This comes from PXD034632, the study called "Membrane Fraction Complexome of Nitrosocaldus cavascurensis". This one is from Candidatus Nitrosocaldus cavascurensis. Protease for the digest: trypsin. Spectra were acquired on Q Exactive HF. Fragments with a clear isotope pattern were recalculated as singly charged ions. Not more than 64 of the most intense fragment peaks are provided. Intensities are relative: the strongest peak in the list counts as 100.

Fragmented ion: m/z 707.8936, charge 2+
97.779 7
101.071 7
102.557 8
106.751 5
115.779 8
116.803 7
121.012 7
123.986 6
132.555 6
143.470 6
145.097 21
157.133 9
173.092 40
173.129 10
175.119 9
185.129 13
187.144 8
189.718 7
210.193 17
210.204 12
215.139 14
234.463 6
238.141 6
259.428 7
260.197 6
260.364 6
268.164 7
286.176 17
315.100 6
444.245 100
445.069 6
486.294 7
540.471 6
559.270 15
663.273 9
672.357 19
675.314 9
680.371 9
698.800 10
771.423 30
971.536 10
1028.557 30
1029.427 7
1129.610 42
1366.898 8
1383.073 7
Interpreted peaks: 559.270 is y5+, 672.357 is y6+, 771.423 is y7+, 1028.557 is y10+, 1129.610 is y11+, 173.092 is b2+, 286.176 is b3+, 444.245 is b5+, 971.536 is b10+, 268.164 is b3-H2O+, 145.097 is a2+, 157.133 is int(AI-CO), 185.129 is int(AI), 187.144 is int(IT-CO), 215.139 is int(IT)
Rank 1: TAITGSLVLDPAEK
Probability: 0.99
Elemental formula: C62H107N15O22
Precursor mass error: +0.8 ppm
Intensity explained: 61%
From protein: Putative Surface associated S-layer protein (NCAV_0187, A0A2K5AP30)
Protein positions: 874-887
Species: Candidatus Nitrosocaldus
Specificity: one end was not made by the enzyme